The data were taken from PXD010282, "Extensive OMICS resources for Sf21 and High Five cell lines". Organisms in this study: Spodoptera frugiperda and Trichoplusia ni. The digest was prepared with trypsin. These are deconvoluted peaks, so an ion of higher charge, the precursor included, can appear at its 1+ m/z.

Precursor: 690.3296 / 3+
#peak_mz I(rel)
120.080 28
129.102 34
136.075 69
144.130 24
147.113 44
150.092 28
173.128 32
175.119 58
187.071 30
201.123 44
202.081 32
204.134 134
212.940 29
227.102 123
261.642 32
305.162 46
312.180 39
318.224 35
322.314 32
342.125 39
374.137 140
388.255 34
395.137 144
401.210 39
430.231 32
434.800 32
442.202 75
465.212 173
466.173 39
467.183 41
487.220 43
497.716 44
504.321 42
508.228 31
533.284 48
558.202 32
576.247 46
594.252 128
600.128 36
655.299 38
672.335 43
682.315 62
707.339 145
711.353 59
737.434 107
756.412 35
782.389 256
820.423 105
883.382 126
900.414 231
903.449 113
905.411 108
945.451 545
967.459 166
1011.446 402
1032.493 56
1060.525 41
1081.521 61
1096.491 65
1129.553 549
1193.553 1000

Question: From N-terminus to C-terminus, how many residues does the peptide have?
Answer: The peptide is 18 residues long.

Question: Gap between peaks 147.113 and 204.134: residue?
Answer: The gap comes to 57.021. The residue that fits is glycine (G), residue mass 57.021.

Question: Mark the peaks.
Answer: [(147.113, "y1+ +K"), (204.134, "y2+ +G"), (388.255, "y4+ +AI"), (711.353, "y6+ +C[+57.0215]Y"), (782.389, "y7+ +A"), (945.451, "y8+ +Y"), (682.315, "b6+"), (883.382, "b8+ +SN"), (442.202, "b8++"), (1011.446, "b9+ +Q"), (129.102, "y1-H2O+"), (227.102, "b2-NH3+"), (497.716, "b9-NH3++"), (395.137, "internal YAC[+57.0215]"), (466.173, "internal AC[+57.0215]YA"), (558.202, "internal YAC[+57.0215]Y"), (136.075, "Y immonium")]

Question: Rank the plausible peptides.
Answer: KDHSDVSNQLYAC[+57.0215]YAIGK
Confidence: 99%

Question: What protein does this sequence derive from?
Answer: Vacuolar proton pump subunit B (LOC118270369, A0A9R0D6B8, Spodoptera frugiperda), residues 397 to 414 (other genes whose proteins hold it: 3).